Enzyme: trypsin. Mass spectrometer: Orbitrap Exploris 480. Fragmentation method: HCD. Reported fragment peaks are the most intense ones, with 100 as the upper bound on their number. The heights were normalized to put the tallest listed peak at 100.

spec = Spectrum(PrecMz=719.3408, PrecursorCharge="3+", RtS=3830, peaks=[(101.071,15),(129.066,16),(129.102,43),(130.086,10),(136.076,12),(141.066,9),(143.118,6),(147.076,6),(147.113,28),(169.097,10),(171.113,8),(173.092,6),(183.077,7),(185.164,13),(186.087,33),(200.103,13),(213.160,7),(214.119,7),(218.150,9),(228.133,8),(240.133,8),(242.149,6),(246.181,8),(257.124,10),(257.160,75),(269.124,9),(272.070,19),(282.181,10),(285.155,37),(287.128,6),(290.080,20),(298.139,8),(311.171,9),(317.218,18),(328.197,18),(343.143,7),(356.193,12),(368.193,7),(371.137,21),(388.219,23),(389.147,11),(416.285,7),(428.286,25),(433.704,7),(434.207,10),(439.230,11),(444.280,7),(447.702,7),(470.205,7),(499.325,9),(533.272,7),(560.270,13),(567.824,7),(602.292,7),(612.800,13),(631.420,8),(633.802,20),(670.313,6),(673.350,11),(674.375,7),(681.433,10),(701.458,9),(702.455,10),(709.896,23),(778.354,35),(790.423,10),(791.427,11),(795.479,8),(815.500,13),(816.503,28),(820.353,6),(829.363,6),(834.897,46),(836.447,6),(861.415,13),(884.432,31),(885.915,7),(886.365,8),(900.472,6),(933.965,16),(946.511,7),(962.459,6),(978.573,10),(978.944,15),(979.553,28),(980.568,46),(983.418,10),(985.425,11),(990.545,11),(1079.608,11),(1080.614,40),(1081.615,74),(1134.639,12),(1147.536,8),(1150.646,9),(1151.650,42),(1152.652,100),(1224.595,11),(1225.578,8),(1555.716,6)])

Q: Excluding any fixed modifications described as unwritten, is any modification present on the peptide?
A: Modified: yes (carbamidomethylation on C2).

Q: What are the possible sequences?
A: EC[+57.0215]VVIDTDDYNMTRPVTK
ID confidence: very high, 98%

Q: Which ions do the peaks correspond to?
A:
- y1-H2O, 129.102
- y1-NH3, 130.086
- imm. Y, 136.076
- y1, 147.113
- b2-H2O, 272.070
- b2, 290.080
- b3-H2O, 371.137
- b3, 389.147
- y4, 444.280
- b4-H2O, 470.205
- y10++, 612.800
- y11++, 670.313
- y13++, 778.354
- y14++, 834.897
- y15++, 884.432
- y16++, 933.965
- y8, 946.511
- y10, 1224.595
- y13, 1555.716
Likely co-fragmented peptide: AGGVATYNATLVAVK, 2+, precursor 717.90. Ions: b2 129.066, b3 186.087, y2 246.181, b4 285.155, y3 317.218, b5 356.193, y4 416.285, y7 701.458, y8 815.500, y10 1079.608, y11 1150.646